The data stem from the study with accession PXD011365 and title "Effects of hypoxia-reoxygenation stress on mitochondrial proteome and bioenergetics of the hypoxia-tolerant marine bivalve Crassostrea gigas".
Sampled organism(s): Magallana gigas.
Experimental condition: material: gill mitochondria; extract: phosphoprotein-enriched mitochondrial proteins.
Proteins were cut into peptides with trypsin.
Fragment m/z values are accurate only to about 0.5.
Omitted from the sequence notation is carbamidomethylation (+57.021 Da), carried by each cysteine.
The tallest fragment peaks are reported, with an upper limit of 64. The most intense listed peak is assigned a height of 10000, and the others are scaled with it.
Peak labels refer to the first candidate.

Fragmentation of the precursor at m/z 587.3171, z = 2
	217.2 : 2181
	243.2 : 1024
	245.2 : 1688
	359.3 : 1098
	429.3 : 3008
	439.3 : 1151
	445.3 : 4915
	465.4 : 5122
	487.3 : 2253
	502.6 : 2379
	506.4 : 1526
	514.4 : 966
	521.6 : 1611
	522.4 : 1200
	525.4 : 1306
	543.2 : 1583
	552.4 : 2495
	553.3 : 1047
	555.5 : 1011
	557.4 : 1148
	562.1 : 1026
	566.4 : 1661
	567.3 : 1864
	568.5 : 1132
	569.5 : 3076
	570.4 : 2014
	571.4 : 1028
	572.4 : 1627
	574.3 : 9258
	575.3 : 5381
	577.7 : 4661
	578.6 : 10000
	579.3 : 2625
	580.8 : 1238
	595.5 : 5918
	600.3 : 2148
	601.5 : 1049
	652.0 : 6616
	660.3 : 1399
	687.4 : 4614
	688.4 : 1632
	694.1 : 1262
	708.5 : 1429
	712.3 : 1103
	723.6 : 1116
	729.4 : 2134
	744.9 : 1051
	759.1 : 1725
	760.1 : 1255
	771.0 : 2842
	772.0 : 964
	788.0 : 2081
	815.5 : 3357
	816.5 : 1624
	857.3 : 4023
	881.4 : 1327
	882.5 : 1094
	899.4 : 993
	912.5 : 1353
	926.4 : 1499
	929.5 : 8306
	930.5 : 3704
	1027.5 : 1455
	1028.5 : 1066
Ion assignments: a(2) (217.2), b(2) (245.2), b(3) (359.3), y(4) (445.3), y(8)^2 (465.4), b(4) (487.3), y(5) (574.3), precursor-H2O^2 (578.6), b(5) (600.3), b(5) M+1 (601.5), y(6) (687.4), y(6) M+1 (688.4), b(6)-NH3 (712.3), b(6) (729.4), y(7) (815.5), y(7) M+1 (816.5), b(8)-H2O (881.4), b(8) (899.4), y(8)-NH3 (912.5), y(8) (929.5), y(8) M+1 (930.5), b(9) (1027.5), b(9) M+1 (1028.5)
Assignment: MLNQIEGLQK 0.99
PTMs: none
Molecular formula: C50H88N14O16S
Monoisotopic mass: 1172.6223 Da
Bond coverage: 7 of 9
Precursor neutral mass: 1172.620 Da